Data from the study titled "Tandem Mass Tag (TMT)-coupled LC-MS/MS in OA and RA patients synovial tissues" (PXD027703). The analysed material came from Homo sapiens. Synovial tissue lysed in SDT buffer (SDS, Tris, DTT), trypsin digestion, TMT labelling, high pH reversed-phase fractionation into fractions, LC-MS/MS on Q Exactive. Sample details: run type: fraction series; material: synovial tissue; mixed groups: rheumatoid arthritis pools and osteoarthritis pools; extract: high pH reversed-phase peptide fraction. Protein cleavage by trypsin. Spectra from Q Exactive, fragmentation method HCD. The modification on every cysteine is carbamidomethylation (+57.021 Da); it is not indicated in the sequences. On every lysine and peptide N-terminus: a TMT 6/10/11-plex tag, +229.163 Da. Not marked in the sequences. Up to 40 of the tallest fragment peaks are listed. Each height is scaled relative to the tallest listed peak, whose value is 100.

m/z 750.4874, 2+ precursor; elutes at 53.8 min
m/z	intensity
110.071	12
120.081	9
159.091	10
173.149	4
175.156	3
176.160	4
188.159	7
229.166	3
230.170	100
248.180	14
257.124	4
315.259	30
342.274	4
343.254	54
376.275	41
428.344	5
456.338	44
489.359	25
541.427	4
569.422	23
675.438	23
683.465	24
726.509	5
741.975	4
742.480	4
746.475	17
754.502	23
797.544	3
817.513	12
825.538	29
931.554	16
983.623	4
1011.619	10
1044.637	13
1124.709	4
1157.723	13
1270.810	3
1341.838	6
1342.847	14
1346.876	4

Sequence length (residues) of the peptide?
Residues: 9.

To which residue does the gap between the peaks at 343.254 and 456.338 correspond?
Delta = 113.084; match: leucine or isoleucine (L/I) (residue mass 113.084).

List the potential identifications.
ILLNAAWLK, confident

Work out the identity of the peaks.
230.170 intact tag; 343.254 b1; 456.338 b2; 376.275 y1; 315.259 a1; 825.538 b6; 489.359 y2; 683.465 b4; 675.438 y3; 754.502 b5; 569.422 b3; 746.475 y4; 931.554 y6; 1157.723 y8; 1044.637 y7; 817.513 y5; 159.091 immonium W; 1011.619 b7; 428.344 a2; 726.509 a5; 1124.709 b8; 541.427 a3; 742.480 precursor-NH3++ iso1; 983.623 a7; 257.124 NAA internal; 741.975 precursor-NH3++; 797.544 a6

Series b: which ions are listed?
b1, b2, b3, b4, b5, b6, b7 and b8.

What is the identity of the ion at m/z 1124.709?
m/z: 1124.709 | Ion: b8 | Description: the first 8 residues (ILLNAAWL), charge 1+

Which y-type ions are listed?
y1, y2, y3, y4, y5, y6, y7 and y8.

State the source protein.
Puromycin-sensitive aminopeptidase (NPEPPS, P55786), residues 891 to 899.